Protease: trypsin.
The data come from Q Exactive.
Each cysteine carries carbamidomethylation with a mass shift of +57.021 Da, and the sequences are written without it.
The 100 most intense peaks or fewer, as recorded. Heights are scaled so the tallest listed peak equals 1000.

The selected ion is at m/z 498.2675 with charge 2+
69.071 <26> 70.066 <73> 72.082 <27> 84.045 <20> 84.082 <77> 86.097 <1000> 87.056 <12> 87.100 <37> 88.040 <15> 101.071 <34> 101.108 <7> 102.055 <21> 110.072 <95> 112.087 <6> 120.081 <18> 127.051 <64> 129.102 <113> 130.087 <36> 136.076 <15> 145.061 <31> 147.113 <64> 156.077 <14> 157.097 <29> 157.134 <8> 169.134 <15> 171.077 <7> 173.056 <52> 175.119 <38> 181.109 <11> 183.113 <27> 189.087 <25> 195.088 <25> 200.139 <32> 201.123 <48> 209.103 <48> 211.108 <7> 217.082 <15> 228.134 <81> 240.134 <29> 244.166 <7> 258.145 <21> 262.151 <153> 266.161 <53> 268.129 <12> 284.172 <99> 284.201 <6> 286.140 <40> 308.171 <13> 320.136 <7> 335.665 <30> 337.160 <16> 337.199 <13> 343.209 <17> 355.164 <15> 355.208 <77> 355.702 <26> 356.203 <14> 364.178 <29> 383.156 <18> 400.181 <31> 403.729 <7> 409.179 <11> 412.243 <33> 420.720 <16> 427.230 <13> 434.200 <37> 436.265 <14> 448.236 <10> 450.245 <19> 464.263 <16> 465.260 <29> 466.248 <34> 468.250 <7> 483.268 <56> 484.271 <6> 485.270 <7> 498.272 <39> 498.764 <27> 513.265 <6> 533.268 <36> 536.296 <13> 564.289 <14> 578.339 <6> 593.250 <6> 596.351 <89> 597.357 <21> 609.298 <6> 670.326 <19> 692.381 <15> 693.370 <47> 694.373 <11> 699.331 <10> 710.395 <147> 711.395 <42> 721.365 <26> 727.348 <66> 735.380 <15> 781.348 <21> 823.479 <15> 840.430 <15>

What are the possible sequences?
1) GDINIQAHK | 99%

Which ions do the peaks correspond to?
84.045 imm(Q-NH3); 84.082 imm(K-NH3); 86.097 imm(L/I); 87.056 imm(N); 87.100 imm(L/I) isotope; 88.040 imm(D); 101.071 imm(Q); 101.108 imm(K); 110.072 imm(H); 129.102 y1-H2O; 130.087 y1-NH3; 145.061 a2; 147.113 y1; 173.056 b2; 181.109 int AH-CO; 200.139 int IN-CO; 209.103 int AH; 228.134 int IN; 258.145 a3; 266.161 y2-H2O; 268.129 b3-H2O; 284.172 y2; 286.140 b3; 337.160 int QAH; 337.199 y3-H2O; 355.208 y3; 355.702 y6 2+; 356.203 y6 2+ isotope; 383.156 b4-NH3; 400.181 b4; 403.729 y7-NH3 2+; 412.243 y7 2+; 427.230 int NIQA; 450.245 int IQAH; 465.260 y4-H2O; 483.268 y4; 484.271 y4 isotope; 485.270 a5; 513.265 b5; 596.351 y5; 597.357 y5 isotope; 693.370 y6-NH3; 694.373 y6-NH3 isotope; 710.395 y6; 711.395 y6 isotope; 823.479 y7

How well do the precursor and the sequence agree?
We calculate m/z 498.2671, so the error is +0.9 ppm.

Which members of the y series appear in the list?
y1, y2, y3, y4, y5, y6 and y7.